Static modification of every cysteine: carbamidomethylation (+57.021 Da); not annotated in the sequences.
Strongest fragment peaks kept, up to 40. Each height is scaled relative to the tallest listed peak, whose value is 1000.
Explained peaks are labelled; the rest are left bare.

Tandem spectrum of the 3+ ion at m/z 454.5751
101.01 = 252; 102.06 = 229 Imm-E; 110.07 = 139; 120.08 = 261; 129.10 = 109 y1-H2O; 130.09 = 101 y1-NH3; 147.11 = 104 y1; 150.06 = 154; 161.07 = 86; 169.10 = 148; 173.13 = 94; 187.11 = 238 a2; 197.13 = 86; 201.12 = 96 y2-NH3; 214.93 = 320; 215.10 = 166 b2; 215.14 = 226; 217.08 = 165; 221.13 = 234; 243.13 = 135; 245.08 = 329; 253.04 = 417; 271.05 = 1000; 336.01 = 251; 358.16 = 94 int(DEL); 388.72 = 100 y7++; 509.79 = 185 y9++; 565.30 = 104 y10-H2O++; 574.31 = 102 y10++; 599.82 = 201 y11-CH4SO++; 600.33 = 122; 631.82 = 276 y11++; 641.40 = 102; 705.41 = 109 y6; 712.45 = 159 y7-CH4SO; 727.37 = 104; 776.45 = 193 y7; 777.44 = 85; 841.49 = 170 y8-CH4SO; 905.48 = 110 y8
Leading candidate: VDELEAALRM[Oxidation]AK
Estimated confidence: confident
Modified residues: oxidation on M10; Precursor error: +1.0 ppm; Bonds covered: 7 of 11; Taxon: Homo sapiens; Measured neutral mass: 1360.703 Da; Order not fixed by the main ion series: A7-A11

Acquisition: Species of origin: Homo sapiens. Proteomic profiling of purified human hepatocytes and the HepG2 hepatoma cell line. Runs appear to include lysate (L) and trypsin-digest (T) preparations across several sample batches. Sample conditions: method: Q Exactive, LC-MS/MS. The digest was prepared with trypsin. Fragmentation: HCD.